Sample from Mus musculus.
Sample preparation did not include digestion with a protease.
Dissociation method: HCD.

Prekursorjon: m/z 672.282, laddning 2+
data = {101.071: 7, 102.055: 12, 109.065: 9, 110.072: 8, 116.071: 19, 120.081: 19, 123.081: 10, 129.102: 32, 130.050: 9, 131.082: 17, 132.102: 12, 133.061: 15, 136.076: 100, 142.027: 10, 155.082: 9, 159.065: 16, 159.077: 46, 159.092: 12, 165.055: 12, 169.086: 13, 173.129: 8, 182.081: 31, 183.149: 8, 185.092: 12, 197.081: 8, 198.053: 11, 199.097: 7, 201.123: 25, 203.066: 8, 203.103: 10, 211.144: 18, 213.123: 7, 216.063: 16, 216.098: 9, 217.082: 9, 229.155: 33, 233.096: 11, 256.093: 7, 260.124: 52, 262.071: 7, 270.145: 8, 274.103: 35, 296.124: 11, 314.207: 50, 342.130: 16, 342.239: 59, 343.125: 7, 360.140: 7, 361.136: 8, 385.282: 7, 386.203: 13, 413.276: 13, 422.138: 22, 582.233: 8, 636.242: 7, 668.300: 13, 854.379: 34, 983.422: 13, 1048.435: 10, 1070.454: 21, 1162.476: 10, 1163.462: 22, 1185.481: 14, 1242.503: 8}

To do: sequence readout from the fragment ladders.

Taking the precursor at m/z 672.282 with its charge of 2+, we get a neutral mass of 1342.549 Da.

Starting from water plus a proton (19.018), the y series reads from the C-terminus:
y1 182.081: +163.063 = Y
y2 296.124: +114.043 = N
y? 668.300: +372.176 = tentatively W + W
y? 854.379: +186.079 = W
y? 983.422: +129.043 = E
y? 1070.454: +87.032 = S
y? 1185.481: +115.027 = D
y? 1242.503: +57.022 = G
Intact peptide (MH+) less the final y ion: 101.05 = T

For the b series, read from the N-terminus and start from a proton (1.007):
b2 159.077: +158.070 = a gap that could be A + S, or G + T
b3 274.103: +115.026 = D
b4 361.136: +87.033 = S
b? 1048.435: +687.299 = an unread stretch
b? 1162.476: +114.041 = N
What remains between the final b ion and the whole peptide (MH+, less water)? 163.07 = Y

These singly charged ions give only part of the sequence: TGDSEW[gap 372.176]NY.

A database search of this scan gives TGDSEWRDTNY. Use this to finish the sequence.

372.176 = RDT (calculated 372.176)
Calculated mass 1342.543 Da; observed 1342.549 Da.

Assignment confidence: secure
What each peak is:
m/z 102.06: imm. E
m/z 131.08: a2
m/z 136.08: imm. Y
m/z 159.08: b2
m/z 159.09: imm. W
m/z 182.08: y1
m/z 256.09: b3-H2O
m/z 274.10: b3
m/z 296.12: y2
m/z 343.13: b4-H2O
m/z 361.14: b4
m/z 668.30: y5
m/z 854.38: y6
m/z 983.42: y7
m/z 1048.44: b9
m/z 1070.45: y8
m/z 1162.48: b10
m/z 1185.48: y9
m/z 1242.50: y10